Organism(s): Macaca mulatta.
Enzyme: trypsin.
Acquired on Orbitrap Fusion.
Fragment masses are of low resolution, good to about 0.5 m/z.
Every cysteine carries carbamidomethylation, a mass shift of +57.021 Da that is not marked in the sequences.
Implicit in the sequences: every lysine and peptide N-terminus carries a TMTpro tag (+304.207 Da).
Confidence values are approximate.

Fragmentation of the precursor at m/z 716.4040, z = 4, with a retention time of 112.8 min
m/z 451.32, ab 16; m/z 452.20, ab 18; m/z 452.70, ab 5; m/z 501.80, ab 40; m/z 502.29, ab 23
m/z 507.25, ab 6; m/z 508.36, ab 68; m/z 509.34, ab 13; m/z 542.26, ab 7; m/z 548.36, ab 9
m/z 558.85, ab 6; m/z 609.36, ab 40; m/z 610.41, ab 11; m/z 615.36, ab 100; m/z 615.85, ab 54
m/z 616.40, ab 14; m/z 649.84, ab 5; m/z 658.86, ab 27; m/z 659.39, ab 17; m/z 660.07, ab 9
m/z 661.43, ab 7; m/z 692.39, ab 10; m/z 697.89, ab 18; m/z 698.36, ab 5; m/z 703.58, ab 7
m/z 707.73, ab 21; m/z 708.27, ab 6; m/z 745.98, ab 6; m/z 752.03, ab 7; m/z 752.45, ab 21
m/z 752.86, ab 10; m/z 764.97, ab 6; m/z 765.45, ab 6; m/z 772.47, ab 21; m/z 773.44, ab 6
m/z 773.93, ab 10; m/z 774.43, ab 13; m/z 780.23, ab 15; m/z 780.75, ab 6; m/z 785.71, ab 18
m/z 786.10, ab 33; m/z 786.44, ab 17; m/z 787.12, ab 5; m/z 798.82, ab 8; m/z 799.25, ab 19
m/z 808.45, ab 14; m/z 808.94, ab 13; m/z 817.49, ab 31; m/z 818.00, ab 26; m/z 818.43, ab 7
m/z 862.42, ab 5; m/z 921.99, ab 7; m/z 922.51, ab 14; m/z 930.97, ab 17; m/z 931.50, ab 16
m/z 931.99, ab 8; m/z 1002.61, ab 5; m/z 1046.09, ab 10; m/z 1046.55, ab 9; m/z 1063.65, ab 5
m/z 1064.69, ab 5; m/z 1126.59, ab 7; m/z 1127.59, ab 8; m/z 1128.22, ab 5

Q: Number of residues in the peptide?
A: Its length is 21 residues.

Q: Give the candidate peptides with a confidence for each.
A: TAALQNVNISGSFELQLYTGK
Conf.: confident, 99%
Could also be: none close

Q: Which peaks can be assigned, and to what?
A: {"451.32": "y1", "508.36": "y2", "609.36": "y3", "772.47": "y4", "1126.59": "y7", "773.93": "y11(2+)", "817.49": "y12(2+)", "930.97": "y14(2+)", "548.36": "b3", "661.43": "b4", "1002.61": "b7", "501.80": "b7(2+)", "615.36": "b9(2+)", "658.86": "b10(2+)", "1046.09": "b17(2+)", "1127.59": "b18(2+)", "509.34": "y2 isotope", "610.41": "y3 isotope", "773.44": "y4 isotope"}